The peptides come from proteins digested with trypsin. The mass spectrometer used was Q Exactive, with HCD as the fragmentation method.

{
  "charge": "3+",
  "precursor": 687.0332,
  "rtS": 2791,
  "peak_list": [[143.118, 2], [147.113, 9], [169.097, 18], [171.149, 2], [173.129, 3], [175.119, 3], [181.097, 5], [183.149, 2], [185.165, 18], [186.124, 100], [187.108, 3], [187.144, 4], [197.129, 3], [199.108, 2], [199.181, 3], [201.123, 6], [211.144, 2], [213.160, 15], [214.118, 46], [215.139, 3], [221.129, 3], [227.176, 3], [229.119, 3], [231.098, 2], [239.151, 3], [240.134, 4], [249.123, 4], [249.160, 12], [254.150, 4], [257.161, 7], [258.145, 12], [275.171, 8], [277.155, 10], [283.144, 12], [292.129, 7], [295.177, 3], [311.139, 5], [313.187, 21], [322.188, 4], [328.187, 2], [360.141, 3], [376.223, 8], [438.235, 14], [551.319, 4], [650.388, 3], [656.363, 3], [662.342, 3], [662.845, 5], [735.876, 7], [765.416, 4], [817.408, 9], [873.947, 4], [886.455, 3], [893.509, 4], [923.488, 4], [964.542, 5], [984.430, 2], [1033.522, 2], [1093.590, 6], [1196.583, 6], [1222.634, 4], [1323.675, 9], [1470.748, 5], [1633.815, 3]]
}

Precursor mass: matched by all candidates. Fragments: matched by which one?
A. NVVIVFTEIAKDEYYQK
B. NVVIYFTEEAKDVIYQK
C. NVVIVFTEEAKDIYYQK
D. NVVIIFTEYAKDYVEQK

Candidate B, NVVIYFTEEAKDVIYQK.

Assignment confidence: very strong, 99%
Peaks accounted for:
- y(1), 147.113
- y(2), 275.171
- y(3), 438.235
- y(4), 551.319
- y(5), 650.388
- y(6), 765.416
- y(7), 893.509
- y(8), 964.542
- y(9), 1093.590
- y(10), 1222.634
- y(11), 1323.675
- y(11) 2+, 662.342
- y(12), 1470.748
- y(12) 2+, 735.876
- y(13), 1633.815
- y(13) 2+, 817.408
- y(14) 2+, 873.947
- y(15) 2+, 923.488
- b(2), 214.118
- b(3), 313.187
- y(2)-H2O, 257.161
- y(2)-NH3, 258.145
- b(3)-H2O, 295.177
- a(2), 186.124
- VI-CO internal, 185.165
- VI internal, 213.160
- FT-CO internal, 221.129
- TE internal, 231.098
- FT internal, 249.123
- IY-CO internal, 249.160
- IY internal, 277.155
- YF-CO internal, 283.144
- YQ internal, 292.129
- YF internal, 311.139
- DVI internal, 328.187
- TEE internal, 360.141
- VIY internal, 376.223